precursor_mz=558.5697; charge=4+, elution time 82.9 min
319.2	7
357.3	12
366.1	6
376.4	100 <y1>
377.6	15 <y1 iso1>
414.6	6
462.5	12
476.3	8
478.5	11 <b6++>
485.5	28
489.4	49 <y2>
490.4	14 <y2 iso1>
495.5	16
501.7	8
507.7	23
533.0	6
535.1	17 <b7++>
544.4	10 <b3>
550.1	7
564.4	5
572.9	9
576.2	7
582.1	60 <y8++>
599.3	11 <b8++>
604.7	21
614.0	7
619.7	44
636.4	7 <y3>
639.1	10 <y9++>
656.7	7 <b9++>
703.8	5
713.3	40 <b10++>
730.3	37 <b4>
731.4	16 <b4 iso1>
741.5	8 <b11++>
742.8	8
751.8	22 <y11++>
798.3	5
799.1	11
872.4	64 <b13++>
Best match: (tmt)-SLNWPQLENIGNFIK(tmt) [very high]
Mass error: -0.8 ppm
Matched intensity: 66%
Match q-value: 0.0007
From protein: Calponin-3 (CNN3, Q15417)
Residues: 77-91
Protein's organism: Homo sapiens
Specificity: one end was not made by the enzyme
Order taken from the database: S1-N3, P5-Q6

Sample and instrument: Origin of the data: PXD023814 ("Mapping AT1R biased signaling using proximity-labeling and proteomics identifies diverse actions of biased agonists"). The sample originates from Homo sapiens. Experimental condition: material: cells (streptavidin-enriched proximity-labeled proteins); genotype: doxycycline-inducible AT1R-APEX overexpression; extract: biotin-streptavidin enrichment; method: TMT multiplexed labeling, Orbitrap. Enzyme used for proteolysis: trypsin. MS2 fragmentation method: CID. Fragments were measured at unit resolution, so match them within 0.5 m/z.